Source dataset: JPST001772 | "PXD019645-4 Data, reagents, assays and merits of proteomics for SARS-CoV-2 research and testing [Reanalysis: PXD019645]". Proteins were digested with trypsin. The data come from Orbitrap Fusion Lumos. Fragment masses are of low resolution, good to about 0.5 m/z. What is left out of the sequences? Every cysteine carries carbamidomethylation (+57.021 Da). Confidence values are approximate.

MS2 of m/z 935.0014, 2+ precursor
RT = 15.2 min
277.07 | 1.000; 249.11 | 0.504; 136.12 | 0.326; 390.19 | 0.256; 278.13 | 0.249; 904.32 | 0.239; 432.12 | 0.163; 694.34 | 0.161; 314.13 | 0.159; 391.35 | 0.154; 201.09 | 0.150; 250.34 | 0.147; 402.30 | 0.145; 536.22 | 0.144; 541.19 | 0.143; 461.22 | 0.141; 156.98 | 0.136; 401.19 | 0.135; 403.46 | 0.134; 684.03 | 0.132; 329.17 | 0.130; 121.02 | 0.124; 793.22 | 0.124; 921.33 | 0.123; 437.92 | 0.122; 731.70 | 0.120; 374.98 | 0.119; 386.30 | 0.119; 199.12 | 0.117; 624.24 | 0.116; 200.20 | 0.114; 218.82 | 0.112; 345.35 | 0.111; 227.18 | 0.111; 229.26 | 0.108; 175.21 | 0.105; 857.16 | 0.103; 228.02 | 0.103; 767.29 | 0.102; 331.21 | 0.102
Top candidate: IYLLAGSMVQVYEQVR (confidence 99%)
Modifications: none
Chemical formula: C85H137N21O24S
Intensity explained: 47%
Bond coverage: 8 of 15
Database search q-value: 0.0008
Residues whose order the peaks leave open: I1-Y2, A5-V9, Y12-E13, Q14-V15
Identified fragments:
m/z 136.12: imm. Y
m/z 156.98: y1-H2O
m/z 175.21: y1
m/z 249.11: a2
m/z 277.07: b2
m/z 390.19: b3
m/z 402.30: y3
m/z 684.03: y12^2+
m/z 694.34: y5
m/z 793.22: y6
m/z 904.32: y7-NH3
m/z 921.33: y7